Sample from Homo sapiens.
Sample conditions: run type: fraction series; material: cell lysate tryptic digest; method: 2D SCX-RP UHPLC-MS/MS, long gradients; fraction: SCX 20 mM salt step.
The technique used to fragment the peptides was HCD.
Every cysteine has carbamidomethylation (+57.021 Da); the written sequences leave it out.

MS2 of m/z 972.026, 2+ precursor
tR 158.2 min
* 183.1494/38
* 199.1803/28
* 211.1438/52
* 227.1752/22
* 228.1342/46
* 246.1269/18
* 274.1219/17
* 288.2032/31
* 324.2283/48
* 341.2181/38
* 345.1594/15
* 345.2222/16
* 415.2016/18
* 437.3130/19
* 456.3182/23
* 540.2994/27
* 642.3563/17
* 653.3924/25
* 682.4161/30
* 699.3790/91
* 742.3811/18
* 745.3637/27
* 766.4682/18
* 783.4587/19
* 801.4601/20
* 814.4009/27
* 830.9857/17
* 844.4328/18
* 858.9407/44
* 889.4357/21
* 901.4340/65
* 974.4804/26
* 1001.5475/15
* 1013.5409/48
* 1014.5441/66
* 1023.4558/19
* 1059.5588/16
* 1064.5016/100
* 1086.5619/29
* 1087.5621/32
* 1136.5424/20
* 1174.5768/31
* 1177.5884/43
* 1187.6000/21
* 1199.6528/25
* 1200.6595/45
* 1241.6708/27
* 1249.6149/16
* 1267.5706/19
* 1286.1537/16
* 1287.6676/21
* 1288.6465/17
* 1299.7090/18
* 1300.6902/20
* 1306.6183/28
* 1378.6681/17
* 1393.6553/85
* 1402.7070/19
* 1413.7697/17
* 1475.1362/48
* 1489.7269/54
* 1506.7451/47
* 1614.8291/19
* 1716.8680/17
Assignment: LLPILSQ(+0.98)IYSDGPGEALR (0.99)
Neutral mass: 1942.037 Da
Annotation: 183.1494 [internal-LP-CO] | 199.1803 [a2] | 211.1438 [internal-LP] | 227.1752 [b2] | 288.2032 [y2] | 324.2283 [b3] | 437.3130 [b4] | 540.2994 [internal-PILSQ(+0.98)] | 642.3563 [y6] | 699.3790 [y7] | 745.3637 [y14-NH3 2+] | 766.4682 [b7] | 814.4009 [y8] | 858.9407 [y16 2+] | 901.4340 [y9] | 1064.5016 [y10] | 1177.5884 [y11] | 1306.6183 [y12] | 1393.6553 [y13] | 1489.7269 [y14-NH3] | 1506.7451 [y14] | 1716.8680 [y16]